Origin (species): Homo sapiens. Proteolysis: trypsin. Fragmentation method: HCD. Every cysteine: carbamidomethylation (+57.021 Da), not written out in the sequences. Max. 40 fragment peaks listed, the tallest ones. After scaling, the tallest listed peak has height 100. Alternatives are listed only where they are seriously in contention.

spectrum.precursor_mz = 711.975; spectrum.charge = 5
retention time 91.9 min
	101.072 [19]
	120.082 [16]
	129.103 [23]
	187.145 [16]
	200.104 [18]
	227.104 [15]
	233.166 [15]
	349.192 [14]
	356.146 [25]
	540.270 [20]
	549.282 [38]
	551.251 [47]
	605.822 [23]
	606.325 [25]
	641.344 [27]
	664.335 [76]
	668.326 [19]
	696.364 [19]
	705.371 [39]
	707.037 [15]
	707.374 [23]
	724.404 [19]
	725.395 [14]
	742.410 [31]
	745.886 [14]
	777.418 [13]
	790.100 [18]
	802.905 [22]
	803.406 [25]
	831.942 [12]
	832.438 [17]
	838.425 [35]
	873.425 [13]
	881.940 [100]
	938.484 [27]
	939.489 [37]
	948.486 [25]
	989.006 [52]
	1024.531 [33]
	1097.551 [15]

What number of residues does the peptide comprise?
Number of residues: 34.

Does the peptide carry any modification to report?
No modifications to list.

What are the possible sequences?
QSKPVTTPEEIAQVATISANGDKEIGNIISDAMK
Posterior probability: 99%

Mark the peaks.
101.072	a1
129.103	y1-H2O
200.104	AQ internal
227.104	PE internal
349.192	y3
356.146	PEE internal
540.270	b10-H2O^2
549.282	b10^2
551.251	y5
605.822	b11^2
606.325	b11^2 M+1
641.344	b12^2
664.335	y6
668.326	PEEIAQ internal
696.364	b13-H2O^2
705.371	b13^2
724.404	b7-H2O
725.395	b7-NH3
742.410	b7
745.886	y14^2
777.418	y7
802.905	y15^2
803.406	y15^2 M+1
831.942	b16-H2O^2
832.438	b24^3
838.425	y16^2
873.425	y17-NH3^2
881.940	y17^2
938.484	y18^2
948.486	y9
989.006	y19^2
1024.531	y20^2
1097.551	b10

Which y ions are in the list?
y3, y5, y6, y7, y9, y14, y15, y16, y17, y18, y19 and y20.

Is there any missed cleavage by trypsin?
1 found, after K23.